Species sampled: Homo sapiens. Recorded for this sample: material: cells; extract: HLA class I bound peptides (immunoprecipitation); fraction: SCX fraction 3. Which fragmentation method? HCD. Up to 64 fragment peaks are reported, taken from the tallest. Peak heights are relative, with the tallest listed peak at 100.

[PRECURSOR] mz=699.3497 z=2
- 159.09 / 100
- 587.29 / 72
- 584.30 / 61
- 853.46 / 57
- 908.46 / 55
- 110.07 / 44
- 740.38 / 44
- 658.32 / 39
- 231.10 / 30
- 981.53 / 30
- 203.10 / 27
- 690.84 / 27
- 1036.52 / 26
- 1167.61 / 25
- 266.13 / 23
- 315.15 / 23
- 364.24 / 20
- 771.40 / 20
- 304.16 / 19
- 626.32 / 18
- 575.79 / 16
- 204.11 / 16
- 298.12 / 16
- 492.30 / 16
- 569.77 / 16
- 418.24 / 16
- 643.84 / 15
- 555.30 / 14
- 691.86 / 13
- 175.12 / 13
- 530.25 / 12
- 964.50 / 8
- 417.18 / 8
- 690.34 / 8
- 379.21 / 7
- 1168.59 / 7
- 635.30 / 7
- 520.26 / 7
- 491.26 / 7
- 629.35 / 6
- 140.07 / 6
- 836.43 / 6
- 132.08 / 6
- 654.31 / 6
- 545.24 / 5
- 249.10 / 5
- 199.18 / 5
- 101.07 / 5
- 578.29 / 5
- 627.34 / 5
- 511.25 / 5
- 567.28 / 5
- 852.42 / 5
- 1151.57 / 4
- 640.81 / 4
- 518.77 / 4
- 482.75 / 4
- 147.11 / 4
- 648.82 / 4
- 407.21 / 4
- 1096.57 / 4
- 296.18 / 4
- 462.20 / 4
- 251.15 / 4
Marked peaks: 147.11 y1; 418.24 y3; 555.30 y4; 740.38 y6; 853.46 y7; 981.53 y8; 491.26 y8++; 1167.61 y9; 584.30 y9++; 648.82 y10++; 231.10 b2; 417.18 b3; 545.24 b4; 658.32 b5; 836.43 y7-NH3; 964.50 y8-NH3; 482.75 y8-NH3++; 575.79 y9-NH3++; 203.10 a2; 690.34 precursor-H2O++; 690.84 precursor-NH3++; 315.15 int(WQ); 101.07 immonium Q; 110.07 immonium H; 159.09 immonium W
Sequences that fit:
1) TEWQLNAHRDK, probability 99%
Mods: none | Molecular formula: C60H92N20O19 | Calculated monoisotopic mass: 1396.6848 Da | Precursor error: +0.1 ppm | Cleavages seen: 8 of 10 | Protein: Collagen alpha-1(XII) chain (COL12A1, Q99715) | Taxon: Homo sapiens | Measured neutral mass: 1396.685 Da | Residues whose order the peaks leave open: N6-A7, R9-D10